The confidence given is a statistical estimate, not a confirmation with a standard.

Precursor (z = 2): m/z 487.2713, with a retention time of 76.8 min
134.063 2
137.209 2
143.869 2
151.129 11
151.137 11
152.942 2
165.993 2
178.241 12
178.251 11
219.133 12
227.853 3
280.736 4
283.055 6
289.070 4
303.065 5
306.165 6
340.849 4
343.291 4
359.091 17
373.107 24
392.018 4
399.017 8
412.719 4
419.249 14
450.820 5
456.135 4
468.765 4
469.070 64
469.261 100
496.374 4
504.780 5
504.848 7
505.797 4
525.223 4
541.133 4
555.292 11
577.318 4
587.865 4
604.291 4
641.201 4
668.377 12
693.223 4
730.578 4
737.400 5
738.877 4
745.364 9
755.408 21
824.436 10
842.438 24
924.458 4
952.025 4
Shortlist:
- LPWGTLSSL [very high, 99%]
PTMs: none
Formula: C46H72N10O13
Precursor error: +0.0 ppm
Intensity explained: 24%
Precursor neutral mass: 972.528 Da
Assignments: 219.133: y(2) | 306.165: y(3) | 419.249: y(4) | 577.318: y(6) | 555.292: b(5) | 668.377: b(6) | 755.408: b(7) | 842.438: b(8) | 737.400: b(7)-H2O | 824.436: b(8)-H2O

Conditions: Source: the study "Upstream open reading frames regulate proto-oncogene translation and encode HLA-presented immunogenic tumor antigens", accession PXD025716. Material from Homo sapiens was analysed. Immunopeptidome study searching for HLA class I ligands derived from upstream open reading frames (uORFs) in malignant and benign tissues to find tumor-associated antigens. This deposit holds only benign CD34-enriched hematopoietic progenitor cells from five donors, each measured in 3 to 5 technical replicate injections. The sample: material: CD34-enriched hematopoietic progenitor cells from mobilized blood; clinical group: benign (no hematological malignancy); extract: HLA class I peptides (W6/32 immunoaffinity); method: nano-LC-MS/MS, Orbitrap Fusion Lumos, CID, positive. Protease digestion: not performed. The fragmentation method was CID.